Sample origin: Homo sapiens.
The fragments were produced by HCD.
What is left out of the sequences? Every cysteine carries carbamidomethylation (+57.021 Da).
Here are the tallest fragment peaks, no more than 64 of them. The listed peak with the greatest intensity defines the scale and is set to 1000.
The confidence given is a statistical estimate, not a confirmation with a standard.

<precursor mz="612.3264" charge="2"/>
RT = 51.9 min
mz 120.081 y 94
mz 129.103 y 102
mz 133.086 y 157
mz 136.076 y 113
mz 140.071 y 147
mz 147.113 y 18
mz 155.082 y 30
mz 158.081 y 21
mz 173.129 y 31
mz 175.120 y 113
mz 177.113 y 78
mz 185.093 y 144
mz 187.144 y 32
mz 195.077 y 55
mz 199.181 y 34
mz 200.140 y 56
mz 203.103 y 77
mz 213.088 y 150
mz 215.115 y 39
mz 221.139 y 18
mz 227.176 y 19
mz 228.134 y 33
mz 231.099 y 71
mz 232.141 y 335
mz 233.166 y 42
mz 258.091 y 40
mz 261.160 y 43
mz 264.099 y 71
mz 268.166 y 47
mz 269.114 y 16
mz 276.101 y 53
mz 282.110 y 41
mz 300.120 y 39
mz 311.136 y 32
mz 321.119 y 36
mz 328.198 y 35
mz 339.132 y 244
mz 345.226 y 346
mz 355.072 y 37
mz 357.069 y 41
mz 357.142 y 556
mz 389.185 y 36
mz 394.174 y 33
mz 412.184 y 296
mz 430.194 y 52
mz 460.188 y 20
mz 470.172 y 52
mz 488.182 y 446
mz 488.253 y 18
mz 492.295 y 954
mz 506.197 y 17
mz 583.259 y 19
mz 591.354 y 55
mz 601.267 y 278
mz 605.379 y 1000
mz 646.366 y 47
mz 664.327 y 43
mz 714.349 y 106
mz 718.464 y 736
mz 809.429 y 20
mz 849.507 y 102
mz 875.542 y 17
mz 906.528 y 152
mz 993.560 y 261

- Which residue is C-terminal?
  Arginine [R].

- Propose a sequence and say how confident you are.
  ETSGMLLFLGR
Confidence in the match: very high, 99%

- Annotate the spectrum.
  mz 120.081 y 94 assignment F immonium
mz 129.103 y 102 assignment n/a
mz 133.086 y 157 assignment n/a
mz 136.076 y 113 assignment n/a
mz 140.071 y 147 assignment n/a
mz 147.113 y 18 assignment n/a
mz 155.082 y 30 assignment n/a
mz 158.081 y 21 assignment n/a
mz 173.129 y 31 assignment n/a
mz 175.120 y 113 assignment y1+
mz 177.113 y 78 assignment n/a
mz 185.093 y 144 assignment n/a
mz 187.144 y 32 assignment n/a
mz 195.077 y 55 assignment n/a
mz 199.181 y 34 assignment internal LL-CO
mz 200.140 y 56 assignment n/a
mz 203.103 y 77 assignment a2+
mz 213.088 y 150 assignment b2-H2O+
mz 215.115 y 39 assignment y2-NH3+
mz 221.139 y 18 assignment n/a
mz 227.176 y 19 assignment internal LL
mz 228.134 y 33 assignment n/a
mz 231.099 y 71 assignment b2+
mz 232.141 y 335 assignment y2+
mz 233.166 y 42 assignment internal LF-CO
mz 258.091 y 40 assignment internal SGM-H2O
mz 261.160 y 43 assignment internal LF
mz 264.099 y 71 assignment n/a
mz 268.166 y 47 assignment n/a
mz 269.114 y 16 assignment n/a
mz 276.101 y 53 assignment internal SGM
mz 282.110 y 41 assignment n/a
mz 300.120 y 39 assignment b3-H2O+
mz 311.136 y 32 assignment n/a
mz 321.119 y 36 assignment n/a
mz 328.198 y 35 assignment y3-NH3+
mz 339.132 y 244 assignment n/a
mz 345.226 y 346 assignment y3+
mz 355.072 y 37 assignment n/a
mz 357.069 y 41 assignment n/a
mz 357.142 y 556 assignment b4-H2O+
mz 389.185 y 36 assignment internal SGML
mz 394.174 y 33 assignment n/a
mz 412.184 y 296 assignment n/a
mz 430.194 y 52 assignment n/a
mz 460.188 y 20 assignment n/a
mz 470.172 y 52 assignment n/a
mz 488.182 y 446 assignment b5-H2O+
mz 488.253 y 18 assignment n/a
mz 492.295 y 954 assignment y4+
mz 506.197 y 17 assignment b5+
mz 583.259 y 19 assignment n/a
mz 591.354 y 55 assignment n/a
mz 601.267 y 278 assignment b6-H2O+
mz 605.379 y 1000 assignment y5+
mz 646.366 y 47 assignment n/a
mz 664.327 y 43 assignment n/a
mz 714.349 y 106 assignment b7-H2O+
mz 718.464 y 736 assignment y6+
mz 809.429 y 20 assignment n/a
mz 849.507 y 102 assignment y7+
mz 875.542 y 17 assignment n/a
mz 906.528 y 152 assignment y8+
mz 993.560 y 261 assignment y9+

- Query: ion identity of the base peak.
  m/z 605.379 is labelled y5+, which refers to the last 5 residues (LFLGR), charge 1+.

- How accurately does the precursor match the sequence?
  Calculation gives m/z 612.3263, hence an error of +0.2 ppm.

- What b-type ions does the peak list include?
  b2 and b5.